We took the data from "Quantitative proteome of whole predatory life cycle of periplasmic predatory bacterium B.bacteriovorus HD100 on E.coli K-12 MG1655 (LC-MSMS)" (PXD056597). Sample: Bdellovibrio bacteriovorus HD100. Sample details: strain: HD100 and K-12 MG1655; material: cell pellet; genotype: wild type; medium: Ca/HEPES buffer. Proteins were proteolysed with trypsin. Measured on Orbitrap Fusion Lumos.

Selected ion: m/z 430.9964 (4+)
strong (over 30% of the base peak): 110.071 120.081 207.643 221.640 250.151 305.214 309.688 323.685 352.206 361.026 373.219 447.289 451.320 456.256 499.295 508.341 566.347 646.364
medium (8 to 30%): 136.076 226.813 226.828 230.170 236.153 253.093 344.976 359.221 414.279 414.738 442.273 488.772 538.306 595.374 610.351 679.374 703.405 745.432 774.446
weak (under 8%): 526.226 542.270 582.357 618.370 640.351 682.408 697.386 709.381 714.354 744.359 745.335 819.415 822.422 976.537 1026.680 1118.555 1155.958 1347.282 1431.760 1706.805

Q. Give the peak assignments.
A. {"y(1)+": 451.320, "y(2)+": 566.347, "y(3)+": 703.405, "y(3)++": 352.206, "y(4)+": 774.446, "y(6)+": 976.537, "y(6)++": 488.772, "y(7)++": 538.306, "y(9)++": 640.351, "b(1)+": 442.273, "b(1)++": 221.640, "b(2)+": 499.295, "b(2)++": 250.151, "b(3)+": 646.364, "b(3)++": 323.685, "b(4)+": 745.432, "b(4)++": 373.219, "b(5)-H2O++": 414.738, "a(1)+": 414.279, "a(3)+": 618.370, "HD internal": 253.093, "immonium H": 110.071, "immonium F": 120.081, "cleaved tag": 305.214}

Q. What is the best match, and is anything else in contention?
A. (tmtpro)-HGFVTTAHDK(tmtpro)
Match confidence: high

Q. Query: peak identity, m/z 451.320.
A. m/z 451.320 is due to y(1)+, that is, the last residue (K), charge 1+.

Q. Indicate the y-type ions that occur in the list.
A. y1, y2, y3, y4, y6, y7 and y9.